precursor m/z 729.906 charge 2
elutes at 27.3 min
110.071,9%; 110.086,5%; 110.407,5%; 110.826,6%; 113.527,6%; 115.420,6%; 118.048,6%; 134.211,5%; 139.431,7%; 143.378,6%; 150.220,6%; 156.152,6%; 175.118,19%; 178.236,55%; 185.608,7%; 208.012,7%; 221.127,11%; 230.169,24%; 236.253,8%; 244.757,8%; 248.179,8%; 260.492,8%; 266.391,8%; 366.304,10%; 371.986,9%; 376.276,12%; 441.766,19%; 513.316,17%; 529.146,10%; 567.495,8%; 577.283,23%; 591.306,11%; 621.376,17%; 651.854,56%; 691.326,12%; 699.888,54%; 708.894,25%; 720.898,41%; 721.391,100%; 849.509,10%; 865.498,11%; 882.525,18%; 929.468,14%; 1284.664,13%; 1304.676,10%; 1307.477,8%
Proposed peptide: (tmt)-MTDNVRPLQR
Match confidence: 0.90
Chemical formula: C58[13C]4H108N19[15N]O18S; Theoretical neutral mass: 1457.7976 Da; Share of listed intensity explained: 40%; Bond coverage: 4 of 9; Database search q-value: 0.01; Taxon: Felis catus; Neutral mass: 1457.797 Da; Order taken from the database: M1-D3, V5-R6, P7-Q9
Explained peaks: 175.118 y1, 230.169 intact tag, 441.766 y7++, 513.316 y4, 577.283 b3, 691.326 b4, 720.898 precursor-H2O++, 721.391 precursor-NH3++, 865.498 y7-NH3, 882.525 y7, 929.468 b6-NH3

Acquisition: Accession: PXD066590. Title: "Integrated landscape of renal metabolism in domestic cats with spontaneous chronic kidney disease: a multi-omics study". Sample origin: Felis catus. Proteolysis was carried out with trypsin. Run on Orbitrap Fusion Lumos.